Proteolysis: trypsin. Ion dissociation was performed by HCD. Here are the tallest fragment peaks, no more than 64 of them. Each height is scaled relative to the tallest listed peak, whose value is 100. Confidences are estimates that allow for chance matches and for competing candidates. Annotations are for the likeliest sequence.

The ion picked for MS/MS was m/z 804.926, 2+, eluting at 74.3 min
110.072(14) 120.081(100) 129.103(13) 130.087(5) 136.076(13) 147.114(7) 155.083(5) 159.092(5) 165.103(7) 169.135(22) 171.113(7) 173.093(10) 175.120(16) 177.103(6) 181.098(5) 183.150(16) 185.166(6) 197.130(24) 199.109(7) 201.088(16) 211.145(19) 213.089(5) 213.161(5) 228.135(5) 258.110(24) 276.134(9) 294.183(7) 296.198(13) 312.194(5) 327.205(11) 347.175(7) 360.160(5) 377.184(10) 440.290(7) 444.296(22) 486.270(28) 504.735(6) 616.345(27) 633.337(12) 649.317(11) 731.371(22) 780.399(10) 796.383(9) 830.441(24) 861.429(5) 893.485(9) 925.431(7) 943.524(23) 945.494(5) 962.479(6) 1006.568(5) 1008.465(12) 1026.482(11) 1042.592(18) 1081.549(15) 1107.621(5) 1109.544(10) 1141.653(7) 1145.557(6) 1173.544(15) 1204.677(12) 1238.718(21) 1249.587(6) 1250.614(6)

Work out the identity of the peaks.
147.114: y1, 486.270: y5, 633.337: y6, 780.399: y7, 893.485: y8, 1006.568: y9, 1107.621: y10, 1204.677: y11, 201.088: b2, 258.110: b3, 129.103: y1-H2O, 130.087: y1-NH3, 173.093: a2, 294.183: int(PTL-H2O), 312.194: int(PTL), 120.081: Imm-F

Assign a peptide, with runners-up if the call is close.
AEGFPTLLFFPAGNK [secure, 99%]
Probably mixed in: RM[Oxidation]PTFFETFPVVLVDGDGIVR, charge 3, m/z 804.42; its peaks: 175.120: y1, 444.296: y4, 616.345: y6, 649.317: b5, 731.371: y7, 796.383: b6, 830.441: y8, 925.431: b7, 943.524: y9, 1042.592: y10, 1173.544: b9, 1238.718: y12